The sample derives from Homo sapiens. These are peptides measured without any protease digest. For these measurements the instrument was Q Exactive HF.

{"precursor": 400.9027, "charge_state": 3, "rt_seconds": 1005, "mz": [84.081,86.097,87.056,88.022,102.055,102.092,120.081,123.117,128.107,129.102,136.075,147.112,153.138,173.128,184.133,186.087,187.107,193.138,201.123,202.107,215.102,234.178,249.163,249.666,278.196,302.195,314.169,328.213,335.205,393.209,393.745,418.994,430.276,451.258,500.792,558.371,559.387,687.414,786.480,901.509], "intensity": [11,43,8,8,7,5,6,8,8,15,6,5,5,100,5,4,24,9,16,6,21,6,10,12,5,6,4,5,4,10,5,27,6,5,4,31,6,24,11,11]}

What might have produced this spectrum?
SIVDVEGVVRK
Confidence: 0.99

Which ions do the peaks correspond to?
y1: 147.112
y5: 558.371
y6: 687.414
y7: 786.480
y7^2: 393.745
y8: 901.509
y8^2: 451.258
y9^2: 500.792
b2: 201.123
y1-18: 129.102
y6-18^2: 335.205
a2: 173.128
internal VD-28: 187.107
internal VD: 215.102
internal VDV: 314.169
imm(K-17): 84.081
imm(L/I): 86.097
imm(E): 102.055